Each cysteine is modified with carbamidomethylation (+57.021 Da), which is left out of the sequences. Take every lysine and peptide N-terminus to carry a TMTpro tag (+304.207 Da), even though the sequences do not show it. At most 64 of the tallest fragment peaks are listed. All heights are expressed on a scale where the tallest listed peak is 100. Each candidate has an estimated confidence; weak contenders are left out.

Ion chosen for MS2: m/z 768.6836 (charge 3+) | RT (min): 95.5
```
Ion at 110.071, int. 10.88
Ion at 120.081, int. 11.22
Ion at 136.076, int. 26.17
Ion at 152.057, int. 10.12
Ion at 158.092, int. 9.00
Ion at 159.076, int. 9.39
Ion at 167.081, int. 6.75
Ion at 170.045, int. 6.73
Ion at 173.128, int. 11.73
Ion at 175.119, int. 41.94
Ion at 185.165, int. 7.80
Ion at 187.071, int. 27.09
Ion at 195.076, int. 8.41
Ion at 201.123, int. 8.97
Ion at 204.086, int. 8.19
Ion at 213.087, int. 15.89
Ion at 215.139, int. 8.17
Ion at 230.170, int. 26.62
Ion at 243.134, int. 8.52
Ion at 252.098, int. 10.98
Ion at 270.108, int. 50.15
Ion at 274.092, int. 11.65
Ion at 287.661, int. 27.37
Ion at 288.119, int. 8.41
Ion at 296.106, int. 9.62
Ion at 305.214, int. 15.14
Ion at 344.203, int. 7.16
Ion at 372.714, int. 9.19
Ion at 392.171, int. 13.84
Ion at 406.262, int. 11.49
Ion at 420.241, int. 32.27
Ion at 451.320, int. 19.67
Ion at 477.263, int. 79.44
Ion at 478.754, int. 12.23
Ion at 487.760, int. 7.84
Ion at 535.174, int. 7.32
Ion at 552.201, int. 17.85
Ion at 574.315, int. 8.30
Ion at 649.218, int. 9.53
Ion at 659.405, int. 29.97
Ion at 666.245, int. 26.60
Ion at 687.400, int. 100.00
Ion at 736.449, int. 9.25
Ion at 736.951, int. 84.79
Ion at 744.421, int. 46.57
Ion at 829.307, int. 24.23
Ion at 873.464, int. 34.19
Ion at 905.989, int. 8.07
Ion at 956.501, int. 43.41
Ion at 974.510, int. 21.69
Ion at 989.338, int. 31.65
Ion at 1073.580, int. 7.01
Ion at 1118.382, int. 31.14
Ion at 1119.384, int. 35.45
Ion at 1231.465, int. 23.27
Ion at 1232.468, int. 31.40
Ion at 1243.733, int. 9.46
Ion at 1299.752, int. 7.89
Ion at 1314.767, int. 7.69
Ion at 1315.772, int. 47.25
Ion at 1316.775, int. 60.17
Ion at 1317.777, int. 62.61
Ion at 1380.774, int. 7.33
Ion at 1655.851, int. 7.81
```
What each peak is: 175.119: y1 +R, 392.171: y3 +GC, 552.201: y4 +C, 666.245: y5 +N, 829.307: y6 +Y, 989.338: y7 +C, 1118.382: y8 +E, 1231.465: y9 +L, 420.241: b1 +D, 477.263: b2 +G, 574.315: b3 +P, 687.400: b4 +L, 744.421: b5 +G, 873.464: b6 +E, 974.510: b7 +T, 1073.580: b8 +V, 158.092: y1-NH3, 535.174: y4-NH3, 649.218: y5-NH3, 956.501: b7-H2O, 659.405: a4, 159.076: int(GE-CO), 173.128: int(TV-CO), 187.071: int(GE), 201.123: int(TV), 215.139: int(LE-CO), 243.134: int(LE), 270.108: int(GET-H2O), 288.119: int(GET), 136.076: Imm-Y, 305.214: whole tag, 1119.384: y8 13C, 1232.468: y9 13C
Match: DGPLGETVLECYNCGCR (very strong)
Modified residues: only the fixed ones
Precursor mass error: -0.7 ppm
Cleavages seen: 15 of 16
Source protein: Regulator of nonsense transcripts 1 (UPF1, Q92900)
Protein positions: 173-189
Organism: Homo sapiens

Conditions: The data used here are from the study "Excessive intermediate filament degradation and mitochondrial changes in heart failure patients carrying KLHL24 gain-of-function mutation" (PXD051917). The sample analysed here came from Homo sapiens. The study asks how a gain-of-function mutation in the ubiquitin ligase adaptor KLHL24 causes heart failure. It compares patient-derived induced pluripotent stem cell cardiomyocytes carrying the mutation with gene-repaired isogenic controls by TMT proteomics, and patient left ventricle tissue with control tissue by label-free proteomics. Protease used: trypsin. Instrument and fragmentation method: Orbitrap Exploris 480, HCD.